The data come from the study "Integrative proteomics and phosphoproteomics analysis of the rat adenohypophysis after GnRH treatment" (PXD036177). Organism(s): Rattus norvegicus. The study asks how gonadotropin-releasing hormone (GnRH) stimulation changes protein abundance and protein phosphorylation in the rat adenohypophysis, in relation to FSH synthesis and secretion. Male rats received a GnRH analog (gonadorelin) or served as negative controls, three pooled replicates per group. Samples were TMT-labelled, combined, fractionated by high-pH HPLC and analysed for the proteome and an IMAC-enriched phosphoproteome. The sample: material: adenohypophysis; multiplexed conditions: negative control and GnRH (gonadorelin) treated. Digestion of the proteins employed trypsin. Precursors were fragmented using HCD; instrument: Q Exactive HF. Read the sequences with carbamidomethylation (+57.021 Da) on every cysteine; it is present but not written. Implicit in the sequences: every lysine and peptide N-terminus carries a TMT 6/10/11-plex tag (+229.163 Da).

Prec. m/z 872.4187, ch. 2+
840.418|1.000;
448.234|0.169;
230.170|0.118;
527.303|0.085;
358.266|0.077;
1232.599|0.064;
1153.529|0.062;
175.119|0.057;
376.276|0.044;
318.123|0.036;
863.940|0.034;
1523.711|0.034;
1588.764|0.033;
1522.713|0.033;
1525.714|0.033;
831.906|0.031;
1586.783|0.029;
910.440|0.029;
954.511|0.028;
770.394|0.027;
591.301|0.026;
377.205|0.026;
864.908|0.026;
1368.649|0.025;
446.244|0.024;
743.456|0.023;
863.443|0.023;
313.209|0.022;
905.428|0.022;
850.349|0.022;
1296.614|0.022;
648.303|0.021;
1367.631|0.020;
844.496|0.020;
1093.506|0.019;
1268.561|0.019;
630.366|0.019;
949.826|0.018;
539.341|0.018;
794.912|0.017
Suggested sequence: M[Oxidation]VDNEAIYDICR
ID confidence: 0.99
Mods: oxidation on M1 | Theoretical neutral mass: 1742.8170 Da | Intensity explained: 74% | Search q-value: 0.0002 | Observed mass: 1742.823 Da
Annotated peaks: {"precursor-64^2": 840.418, "y3": 448.234, "whole tag": 230.170, "b3-64": 527.303, "b9-64": 1232.599, "y9": 1153.529, "y1": 175.119, "y2-17": 318.123, "y7": 910.440, "b7-64": 954.511, "b5-64": 770.394, "b3": 591.301, "b1": 377.205, "b6": 905.428, "b9": 1296.614, "y11": 1367.631, "y10": 1268.561}